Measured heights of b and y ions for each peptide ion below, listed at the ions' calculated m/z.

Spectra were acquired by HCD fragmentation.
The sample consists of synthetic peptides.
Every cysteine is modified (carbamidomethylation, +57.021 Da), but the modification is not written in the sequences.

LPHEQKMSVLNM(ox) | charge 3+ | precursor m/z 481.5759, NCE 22
166.053 = 0.55 y(1) | 211.144 = 0.07 b(2) | 280.096 = 0.27 y(2) |
348.203 = 0.03 b(3) | 367.203 = 0.04 b(6)^2+ | 393.180 = 0.05 y(3) |
432.723 = 0.06 b(7)^2+ | 476.239 = 1.00 b(8)^2+ | 477.246 = 0.07 b(4) |
525.774 = 0.29 b(9)^2+ | 582.316 = 0.46 b(10)^2+ | 605.304 = 0.04 b(5) |
616.792 = 0.08 y(10)^2+ | 639.337 = 0.46 b(11)^2+ | 665.318 = 0.08 y(11)^2+ |
733.399 = 0.02 b(6)

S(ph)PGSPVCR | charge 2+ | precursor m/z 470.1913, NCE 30
175.119 = 0.04 y(1) | 265.058 = 0.05 b(2) | 266.139 = 0.14 y(4)^2+ |
309.655 = 0.12 y(5)^2+ | 322.080 = 0.02 b(3) | 335.150 = 0.04 y(2) |
386.692 = 0.23 y(7)^2+ | 409.112 = 0.02 b(4) | 434.218 = 0.04 y(3) |
531.271 = 0.49 y(4) | 618.303 = 1.00 y(5) | 675.324 = 0.22 y(6) |
772.377 = 0.03 y(7)

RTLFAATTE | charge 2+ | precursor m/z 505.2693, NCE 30
148.060 = 0.70 y(1) | 249.108 = 1.00 y(2) | 258.156 = 0.01 b(2) |
295.176 = 0.06 b(5)^2+ | 330.695 = 0.04 b(6)^2+ | 350.156 = 0.08 y(3) |
371.240 = 0.11 b(3) | 381.219 = 0.05 b(7)^2+ | 421.193 = 0.01 y(4) |
518.309 = 0.25 b(4) | 589.346 = 0.59 b(5) | 660.383 = 0.95 b(6) |
761.430 = 0.69 b(7) | 862.478 = 0.28 b(8)

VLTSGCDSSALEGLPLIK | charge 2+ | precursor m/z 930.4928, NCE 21
147.113 = 0.09 y(1) | 213.160 = 0.13 b(2) | 260.197 = 0.06 y(2) |
314.207 = 0.10 b(3) | 373.281 = 0.02 y(3) | 401.239 = 0.03 b(4) |
458.261 = 0.04 b(5) | 470.334 = 1.00 y(4) | 583.418 = 0.05 y(5) |
618.292 = 0.05 b(6) | 640.439 = 0.28 y(6) | 730.377 = 0.02 y(14)^2+ |
733.319 = 0.08 b(7) | 769.482 = 0.18 y(7) | 773.893 = 0.13 y(15)^2+ |
820.351 = 0.04 b(8) | 824.417 = 0.66 y(16)^2+ | 880.959 = 0.08 y(17)^2+ |
882.566 = 0.14 y(8) | 907.383 = 0.04 b(9) | 953.603 = 0.10 y(9) |
978.420 = 0.05 b(10) | 1040.635 = 0.09 y(10) | 1091.504 = 0.07 b(11) |
1127.667 = 0.09 y(11) | 1220.546 = 0.09 b(12) | 1242.694 = 0.09 y(12) |
1277.568 = 0.04 b(13) | 1390.652 = 0.29 b(14) | 1402.725 = 0.07 y(13) |
1459.746 = 0.10 y(14) | 1546.778 = 0.09 y(15) | 1600.789 = 0.02 b(16) |
1647.826 = 0.06 y(16) | 1713.873 = 0.03 b(17)

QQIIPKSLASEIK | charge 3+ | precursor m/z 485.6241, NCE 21
147.113 = 0.02 y(1) | 257.124 = 0.03 b(2) | 260.197 = 0.09 y(2) |
370.208 = 0.01 b(3) | 374.216 = 0.02 y(7)^2+ | 389.239 = 0.02 y(3) |
438.263 = 0.09 y(8)^2+ | 476.271 = 0.04 y(4) | 483.293 = 0.02 b(4) |
486.790 = 1.00 y(9)^2+ | 543.332 = 0.22 y(10)^2+ | 547.309 = 0.09 y(5) |
598.338 = 0.01 b(11)^2+ | 599.874 = 0.17 y(11)^2+ | 660.393 = 0.02 y(6) |
663.903 = 0.01 y(12)^2+ | 747.425 = 0.07 y(7) | 972.572 = 0.01 y(9)

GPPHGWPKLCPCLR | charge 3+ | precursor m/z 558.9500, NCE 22
155.081 = 0.23 b(2) | 175.119 = 0.03 y(1) | 252.134 = 0.03 b(3) |
389.193 = 0.07 b(4) | 409.704 = 0.03 y(6)^2+ | 429.224 = 0.04 b(8)^2+ |
446.215 = 0.03 b(5) | 485.767 = 0.11 b(9)^2+ | 522.278 = 0.10 y(8)^2+ |
545.286 = 0.17 y(4) | 565.782 = 0.13 b(10)^2+ | 615.318 = 0.05 y(9)^2+ |
632.294 = 0.06 b(6) | 643.828 = 0.25 y(10)^2+ | 705.317 = 0.08 y(5) |
712.358 = 0.26 y(11)^2+ | 760.884 = 1.00 y(12)^2+ | 818.401 = 0.06 y(6) |
857.442 = 0.03 b(8) | 946.496 = 0.02 y(7) | 1043.549 = 0.02 y(8)

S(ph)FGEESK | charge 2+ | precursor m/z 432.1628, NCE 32
147.113 = 0.64 y(1) | 234.145 = 0.54 y(2) | 363.187 = 0.13 y(3) |
492.230 = 0.24 y(4) | 549.251 = 1.00 y(5) | 696.320 = 0.21 y(6)

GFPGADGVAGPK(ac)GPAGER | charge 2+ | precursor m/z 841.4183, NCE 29
175.119 = 0.05 y(1) | 205.097 = 0.02 b(2) | 361.183 = 0.05 y(3) |
430.208 = 0.04 b(5) | 529.273 = 0.06 y(5) | 586.294 = 0.16 y(6) |
701.325 = 0.05 b(8) | 739.373 = 1.00 y(16)^2+ | 754.362 = 0.02 b(17)^2+ |
756.400 = 0.02 y(7) | 772.362 = 0.03 b(9) | 853.453 = 0.22 y(8) |
910.474 = 0.55 y(9) | 981.511 = 0.63 y(10) | 1080.580 = 0.06 y(11) |
1137.601 = 0.22 y(12) | 1252.628 = 0.12 y(13) | 1323.665 = 0.03 y(14) |
1380.687 = 0.06 y(15) | 1477.739 = 0.03 y(16)

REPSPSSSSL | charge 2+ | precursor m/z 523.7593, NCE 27
132.102 = 0.39 y(1) | 219.134 = 0.97 y(2) | 284.148 = 0.03 b(5)^2+ |
286.151 = 0.14 b(2) | 306.166 = 0.17 y(3) | 327.664 = 0.15 b(6)^2+ |
371.180 = 0.06 b(7)^2+ | 393.198 = 0.07 y(4) | 414.696 = 0.10 b(8)^2+ |
458.212 = 0.13 b(9)^2+ | 470.236 = 0.56 b(4) | 480.230 = 0.01 y(5) |
577.283 = 0.29 y(6) | 654.321 = 0.49 b(6) | 664.315 = 0.02 y(7) |
741.353 = 0.67 b(7) | 761.368 = 0.07 y(8) | 828.385 = 1.00 b(8) |
915.417 = 0.62 b(9)

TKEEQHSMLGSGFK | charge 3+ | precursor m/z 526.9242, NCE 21
147.113 = 0.04 y(1) | 230.150 = 0.17 b(2) | 359.193 = 0.03 b(3) |
377.180 = 0.19 b(6)^2+ | 420.696 = 0.17 b(7)^2+ | 482.239 = 0.08 y(9)^2+ |
486.216 = 0.08 b(8)^2+ | 488.235 = 0.08 b(4) | 495.256 = 0.15 y(5) |
542.758 = 0.09 b(9)^2+ | 546.269 = 0.13 y(10)^2+ | 608.340 = 0.12 y(6) |
610.790 = 0.08 y(11)^2+ | 643.296 = 0.04 b(12)^2+ | 675.311 = 1.00 y(12)^2+ |
716.830 = 0.12 b(13)^2+ | 739.381 = 0.23 y(7) | 826.413 = 0.19 y(8)

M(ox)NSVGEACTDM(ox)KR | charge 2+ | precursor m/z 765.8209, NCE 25
262.086 = 0.60 b(2) | 349.118 = 0.40 b(3) | 450.249 = 0.20 y(3) |
635.282 = 0.20 y(11)^2+ | 826.355 = 0.20 y(6) | 897.392 = 0.40 y(7) |
1083.456 = 1.00 y(9) | 1182.524 = 0.20 y(10)